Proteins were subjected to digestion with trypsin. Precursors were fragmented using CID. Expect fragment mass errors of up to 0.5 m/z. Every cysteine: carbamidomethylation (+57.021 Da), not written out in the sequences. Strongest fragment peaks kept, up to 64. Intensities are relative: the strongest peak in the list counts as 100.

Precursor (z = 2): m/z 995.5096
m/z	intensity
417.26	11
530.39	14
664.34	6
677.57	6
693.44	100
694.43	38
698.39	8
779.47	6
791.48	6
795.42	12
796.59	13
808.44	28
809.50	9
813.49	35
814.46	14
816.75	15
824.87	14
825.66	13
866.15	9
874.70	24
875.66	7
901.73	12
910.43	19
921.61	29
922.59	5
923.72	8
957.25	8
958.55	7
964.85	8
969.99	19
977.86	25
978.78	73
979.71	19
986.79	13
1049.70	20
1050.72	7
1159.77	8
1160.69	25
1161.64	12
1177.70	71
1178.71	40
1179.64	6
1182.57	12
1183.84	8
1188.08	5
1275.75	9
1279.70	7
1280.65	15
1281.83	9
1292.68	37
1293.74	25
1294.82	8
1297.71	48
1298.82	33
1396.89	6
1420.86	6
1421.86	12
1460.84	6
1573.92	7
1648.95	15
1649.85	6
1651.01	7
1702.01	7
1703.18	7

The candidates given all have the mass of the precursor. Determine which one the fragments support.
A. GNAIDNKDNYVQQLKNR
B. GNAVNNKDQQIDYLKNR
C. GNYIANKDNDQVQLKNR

Answer: B
b and y ions matched to peaks: 7 for A, 20 for B and 6 for C.

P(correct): 99%
Fragment assignments: [(693.44, "y5"), (1177.70, "y9"), (1297.71, "b12"), (1178.71, "y9 iso1"), (694.43, "y5 iso1"), (1292.68, "y10"), (813.49, "b8"), (1298.82, "b12 iso1"), (921.61, "y7"), (808.44, "y6"), (1160.69, "y9-NH3"), (1293.74, "y10 iso1"), (874.70, "y14^2"), (1049.70, "y8"), (1648.95, "y13"), (1280.65, "b12-NH3"), (814.46, "b8 iso1"), (824.87, "y13^2"), (530.39, "y4"), (986.79, "prec-H2O^2"), (1182.57, "b11"), (795.42, "b8-H2O"), (1161.64, "y9-NH3 iso1"), (417.26, "y3"), (809.50, "y6 iso1"), (1281.83, "b12-NH3 iso1"), (1275.75, "y10-NH3"), (698.39, "b7"), (1159.77, "y9-H2O"), (1703.18, "b15 iso1"), (1050.72, "y8 iso1"), (1573.92, "b14"), (1279.70, "b12-H2O"), (1702.01, "b15"), (1420.86, "y11"), (1460.84, "b13"), (791.48, "y6-NH3"), (1649.85, "y13 iso1"), (922.59, "y7 iso1")]